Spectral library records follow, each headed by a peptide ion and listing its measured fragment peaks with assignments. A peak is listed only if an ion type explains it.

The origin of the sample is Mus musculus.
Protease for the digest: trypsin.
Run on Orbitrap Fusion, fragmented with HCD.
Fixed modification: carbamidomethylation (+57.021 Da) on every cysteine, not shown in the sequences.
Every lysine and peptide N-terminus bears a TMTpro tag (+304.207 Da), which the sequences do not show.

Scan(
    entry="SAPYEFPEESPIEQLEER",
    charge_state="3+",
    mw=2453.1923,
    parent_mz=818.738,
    masses=[120.081,175.119,304.164,305.216,356.145,392.246,443.181,463.286,546.289,723.401,728.354,803.392,824.451,852.446,971.519,999.513,1013.530,1100.563,1229.605,1455.706],
    heights=[56,25,17,19,18,23,14,61,16,36,16,26,22,100,19,38,90,37,28,46],
    assignment=["F immonium","y1","y2","whole tag","int. PEE","b1","int. PEES","b2","y4","b4","y12²⁺","y6","a5","b5","a6","b6","y8","y9","y10","y12"]
)
Match confidence: 99%

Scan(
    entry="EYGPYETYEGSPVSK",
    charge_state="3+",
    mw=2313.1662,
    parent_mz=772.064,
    masses=[102.055,136.076,169.134,187.072,197.129,233.129,237.124,261.125,265.119,293.114,305.216,350.136,367.742,390.168,434.259,451.323,538.355,597.324,637.423,654.345,734.477,821.503,860.515,878.533,886.469,914.462,1007.568,1015.512,1043.504,1116.553,1126.542,1144.551],
    heights=[5,57,30,6,18,9,16,7,9,15,10,7,20,9,29,30,100,23,25,91,91,7,7,22,11,41,7,6,35,7,38,31],
    assignment=["E immonium","Y immonium","int. PV-CO","int. EG","int. PV","int. PY-CO","int. TY-CO","int. PY","int. TY","int. YE","whole tag","int. YEG","y4²⁺","int. PYE","b1","y1","y2","b2","y3","b3","y4","y5","y6-H2O","y6","a5","b5","y7","a6","b6","a7","b7-H2O","b7"]
)
Match confidence: 99%

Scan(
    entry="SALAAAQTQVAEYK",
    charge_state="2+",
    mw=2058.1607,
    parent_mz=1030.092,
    masses=[230.114,305.216,392.249,451.322,463.286,576.371,614.385,647.408,718.444,743.433,789.483,796.458,814.469,913.534,917.542,1021.088,1023.587,1041.599,1146.652,1245.726,1270.698,1445.800,1483.822],
    heights=[26,64,50,97,66,86,87,81,100,41,85,42,72,44,55,28,25,32,35,26,24,50,25],
    assignment=["int. QT","whole tag","b1","y1","b2","b3","y2","b4","b5","y3","b6","y4-H2O","y4","y5","b7","parent-H2O²⁺","y6-H2O","y6","b9","b10","y8","b12","y11"]
)
Match confidence: 99%

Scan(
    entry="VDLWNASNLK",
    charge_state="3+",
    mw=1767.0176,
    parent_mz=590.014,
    masses=[158.093,159.092,186.087,202.083,305.216,404.285,451.322,519.312,564.407,604.404,632.396,678.445,765.480,790.480,818.479,932.520],
    heights=[7,65,7,7,11,19,89,64,36,8,100,15,10,17,29,16],
    assignment=["int. NA-CO","W immonium","int. NA","int. SN","whole tag","b1","y1","b2","y2","a3","b3","y3","y4","a4","b4","b5"]
)
Match confidence: 99%

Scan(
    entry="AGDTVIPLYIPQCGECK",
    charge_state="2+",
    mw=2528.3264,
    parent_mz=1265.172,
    masses=[211.144,374.209,376.254,451.321,548.303,611.349,649.350,720.423,730.409,748.419,797.414,833.506,861.504,957.451,1182.560,1295.636,1347.783,1668.846],
    heights=[6,10,13,21,37,9,24,21,13,100,13,9,98,19,87,13,10,15],
    assignment=["int. IP","int. PLY","b1","y1","b3","y2","b4","a5","b5-H2O","b5","y4","a6","b6","y5","y7","y8","b10","y11"]
)
Match confidence: 99%

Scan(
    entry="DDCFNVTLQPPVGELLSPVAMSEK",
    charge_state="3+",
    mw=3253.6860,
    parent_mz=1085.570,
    masses=[120.081,169.134,197.129,268.166,284.161,294.182,305.215,351.205,383.193,420.242,451.322,480.247,535.270,580.364,593.331,667.397,695.302,798.437,842.369,869.475,928.423,929.522,956.413,1027.493,1055.481,1065.597,1138.524,1139.512,1152.629,1156.531,1251.605,1265.711,1269.615,1397.674],
    heights=[24,34,17,13,12,26,12,20,13,14,39,57,30,11,46,45,56,33,39,46,12,72,79,24,84,100,42,11,68,48,26,19,29,62],
    assignment=["F immonium","int. PV-CO","int. PV","int. PVA","int. SPV","int. PPV","whole tag","int. PPVG","int. PVGE","b1","y1","int. PPVGE","b2","y2","int. PPVGEL","y3","b3","y4","b4","y5","a5","y15²⁺","b5","a6","b6","y7","b7-H2O","b7-NH3","y8","b7","b8-H2O","y9","b8","b9"]
)
Match confidence: 99%